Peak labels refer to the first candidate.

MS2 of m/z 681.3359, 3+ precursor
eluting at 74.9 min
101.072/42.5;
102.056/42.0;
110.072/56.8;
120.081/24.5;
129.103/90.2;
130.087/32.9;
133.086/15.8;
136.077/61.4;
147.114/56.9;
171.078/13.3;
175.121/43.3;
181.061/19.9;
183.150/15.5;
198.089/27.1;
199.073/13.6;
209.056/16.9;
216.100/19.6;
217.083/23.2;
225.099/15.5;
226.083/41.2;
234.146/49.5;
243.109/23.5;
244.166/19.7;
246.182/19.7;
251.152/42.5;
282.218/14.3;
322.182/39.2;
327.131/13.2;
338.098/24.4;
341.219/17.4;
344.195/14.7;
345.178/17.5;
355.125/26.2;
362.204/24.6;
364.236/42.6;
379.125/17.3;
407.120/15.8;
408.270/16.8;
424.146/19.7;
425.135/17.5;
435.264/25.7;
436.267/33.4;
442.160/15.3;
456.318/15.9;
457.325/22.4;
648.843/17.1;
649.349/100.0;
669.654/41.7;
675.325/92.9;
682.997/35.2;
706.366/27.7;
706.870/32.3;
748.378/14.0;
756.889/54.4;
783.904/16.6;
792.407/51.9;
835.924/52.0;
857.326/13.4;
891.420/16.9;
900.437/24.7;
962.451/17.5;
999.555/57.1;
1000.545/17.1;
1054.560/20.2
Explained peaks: 101.072 -> a1, 102.056 -> imm E, 110.072 -> imm H, 129.103 -> y1-H2O, 130.087 -> y1-NH3, 147.114 -> y1, 198.089 -> internal QS-H2O, 199.073 -> internal ES-H2O, 216.100 -> internal QS, 217.083 -> internal ES, 225.099 -> b2-H2O, 226.083 -> b2-NH3, 234.146 -> y2, 243.109 -> b2, 344.195 -> y3-H2O, 345.178 -> y3-NH3, 355.125 -> b3-NH3, 362.204 -> y3, 442.160 -> b4-NH3, 648.843 -> y11^2, 675.325 -> p-H2O^3, 706.366 -> y12^2, 706.870 -> y12^2 isotope, 748.378 -> y13-NH3^2, 756.889 -> y13^2, 783.904 -> y14-NH3^2, 792.407 -> y14^2, 835.924 -> y15^2, 857.326 -> b8-H2O, 900.437 -> y16^2, 1054.560 -> y9
Putative IDs:
  QNESATDEINHQSLIQSK (confidence 99%)
Elemental formula: C83H136N26O34
Precursor error: +7.2 ppm
Intensity explained: 53%
Measured neutral mass: 2040.986 Da
Residues the ladder does not order: Q1-N2, E8-I9, N10-I15

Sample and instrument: Organism: Homo sapiens. Recorded for this sample: material: cell line; clinical group: cervical cancer; strain: ME180C13. The protein sample was treated with trypsin for digestion. Which fragmentation method? HCD.